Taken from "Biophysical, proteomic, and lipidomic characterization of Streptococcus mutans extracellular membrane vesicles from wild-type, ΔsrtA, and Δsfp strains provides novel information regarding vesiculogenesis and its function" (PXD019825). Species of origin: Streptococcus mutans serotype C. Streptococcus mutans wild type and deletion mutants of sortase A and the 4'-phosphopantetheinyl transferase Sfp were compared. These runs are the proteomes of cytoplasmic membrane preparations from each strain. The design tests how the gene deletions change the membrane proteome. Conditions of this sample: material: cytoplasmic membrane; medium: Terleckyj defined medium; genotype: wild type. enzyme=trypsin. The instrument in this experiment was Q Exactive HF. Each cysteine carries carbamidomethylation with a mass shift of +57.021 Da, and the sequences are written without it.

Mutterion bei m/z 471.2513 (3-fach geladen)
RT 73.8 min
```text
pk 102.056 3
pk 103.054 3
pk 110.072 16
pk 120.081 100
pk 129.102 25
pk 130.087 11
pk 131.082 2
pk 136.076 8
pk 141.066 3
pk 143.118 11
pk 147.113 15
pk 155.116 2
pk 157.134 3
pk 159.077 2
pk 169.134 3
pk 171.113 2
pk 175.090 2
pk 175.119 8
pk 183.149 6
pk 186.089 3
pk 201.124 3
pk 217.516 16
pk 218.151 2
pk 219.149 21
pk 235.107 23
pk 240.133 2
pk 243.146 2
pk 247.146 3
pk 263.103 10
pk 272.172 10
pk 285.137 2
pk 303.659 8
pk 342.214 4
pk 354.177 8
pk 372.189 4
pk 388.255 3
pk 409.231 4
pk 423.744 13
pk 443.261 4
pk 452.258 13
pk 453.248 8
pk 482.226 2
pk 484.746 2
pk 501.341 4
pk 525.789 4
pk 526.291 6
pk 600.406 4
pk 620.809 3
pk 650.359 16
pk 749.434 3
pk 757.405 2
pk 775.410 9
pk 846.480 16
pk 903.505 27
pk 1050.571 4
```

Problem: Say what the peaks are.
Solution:
y(1) +K 147.113
y(5) 650.359
y(6) +V 749.434
y(7) +P 846.480
y(7)^2 423.744
y(8) +G 903.505
y(8)^2 452.258
y(9) +F 1050.571
y(9)^2 525.789
b(2) +VF 247.146
y(1)-H2O 129.102
y(1)-NH3 130.087
y(4)-H2O^2 243.146
a(2) 219.149
internal FD-CO 235.107
internal FD 263.103
immonium E 102.056
immonium F 120.081

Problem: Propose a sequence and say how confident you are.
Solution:
* VFDFGPVFRAEK	99%

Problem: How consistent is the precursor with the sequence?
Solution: The theoretical m/z is 471.2505, which gives an error of +1.8 ppm.